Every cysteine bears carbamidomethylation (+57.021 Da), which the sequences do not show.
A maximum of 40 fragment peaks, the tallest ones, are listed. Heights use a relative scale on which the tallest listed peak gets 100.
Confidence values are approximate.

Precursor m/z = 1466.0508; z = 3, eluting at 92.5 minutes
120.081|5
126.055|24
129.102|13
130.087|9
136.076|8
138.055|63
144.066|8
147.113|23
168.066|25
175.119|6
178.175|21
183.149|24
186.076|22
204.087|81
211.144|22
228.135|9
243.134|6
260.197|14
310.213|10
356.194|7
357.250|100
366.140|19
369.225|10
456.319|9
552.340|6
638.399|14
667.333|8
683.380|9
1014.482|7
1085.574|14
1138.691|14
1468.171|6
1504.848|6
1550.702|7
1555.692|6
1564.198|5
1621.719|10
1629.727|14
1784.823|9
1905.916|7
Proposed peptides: {"LNQATVTSNRPGLFYGQ(deam)CSEICGSNHSFMPIVLEMVPLK": "very weak", "LNQATVTSNRPGLFYGQCSEICGSN(deam)HSFMPIVLEMVPLK": "very weak"}
Fragment matches, assuming the first: {"120.081": "imm F", "129.102": "y1-H2O", "130.087": "y1-NH3", "136.076": "imm Y", "147.113": "y1", "228.135": "b2", "260.197": "y2", "310.213": "int(PIV)", "356.194": "b3", "357.250": "y3", "456.319": "y4", "552.340": "int(PIVLE)", "683.380": "int(PIVLEM)", "1085.574": "b10", "1138.691": "y10", "1555.692": "b28-NH3 2+", "1564.198": "b28 2+", "1629.727": "b29 2+"}

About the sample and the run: Conditions of this sample: organism: Mus musculus; material: brain; treatment: sialidase. Digestion protease: trypsin. Which instrument and fragmentation? Orbitrap Fusion Lumos and HCD.